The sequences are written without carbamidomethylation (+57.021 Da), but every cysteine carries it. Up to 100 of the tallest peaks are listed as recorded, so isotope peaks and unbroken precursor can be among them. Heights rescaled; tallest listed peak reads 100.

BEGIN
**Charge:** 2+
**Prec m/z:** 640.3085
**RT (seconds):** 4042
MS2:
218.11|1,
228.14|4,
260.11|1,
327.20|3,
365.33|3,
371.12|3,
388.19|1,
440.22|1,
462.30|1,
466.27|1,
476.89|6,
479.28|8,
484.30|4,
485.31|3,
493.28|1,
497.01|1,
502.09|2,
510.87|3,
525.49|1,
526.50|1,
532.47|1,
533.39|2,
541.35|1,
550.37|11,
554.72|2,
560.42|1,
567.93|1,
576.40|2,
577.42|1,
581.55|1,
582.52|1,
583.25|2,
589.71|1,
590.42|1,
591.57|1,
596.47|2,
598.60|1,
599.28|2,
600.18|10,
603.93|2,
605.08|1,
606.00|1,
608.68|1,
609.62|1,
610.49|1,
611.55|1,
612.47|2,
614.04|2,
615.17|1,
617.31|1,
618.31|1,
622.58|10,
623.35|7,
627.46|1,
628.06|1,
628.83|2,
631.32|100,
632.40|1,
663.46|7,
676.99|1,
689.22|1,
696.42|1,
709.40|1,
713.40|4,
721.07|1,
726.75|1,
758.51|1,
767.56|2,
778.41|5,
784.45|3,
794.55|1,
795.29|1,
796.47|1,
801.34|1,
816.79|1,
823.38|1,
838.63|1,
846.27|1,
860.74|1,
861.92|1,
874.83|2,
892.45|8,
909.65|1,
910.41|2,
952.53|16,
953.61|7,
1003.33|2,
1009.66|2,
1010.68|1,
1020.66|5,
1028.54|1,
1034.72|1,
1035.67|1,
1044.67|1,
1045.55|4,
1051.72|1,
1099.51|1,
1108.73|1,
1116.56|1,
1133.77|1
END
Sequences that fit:
1. QMQNDLANFAK, probability 99%
PTMs: none; Mass error: -0.2 ppm; Matched intensity: 56%; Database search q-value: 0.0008; Order not fixed by the main ion series: F9-K11
Peak labels: 365.33 -> y3; 479.28 -> y4; 550.37 -> y5; 663.46 -> y6; 778.41 -> y7; 892.45 -> y8; 1020.66 -> y9; 510.87 -> y9^2; 576.40 -> y10^2; 371.12 -> b3-NH3; 484.30 -> b4-H2O; 599.28 -> b5-H2O; 600.18 -> b5-NH3; 713.40 -> b6-NH3; 784.45 -> b7-NH3; 1045.55 -> b9-NH3; 631.32 -> parent-H2O^2

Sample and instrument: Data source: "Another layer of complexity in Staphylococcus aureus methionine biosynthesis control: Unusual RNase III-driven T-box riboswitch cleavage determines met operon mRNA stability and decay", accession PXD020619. Sample origin: Staphylococcus aureus subsp. aureus str. Newman. Cleaved with trypsin. For these spectra the fragmentation method was CID. Fragment m/z values are accurate only to about 0.5.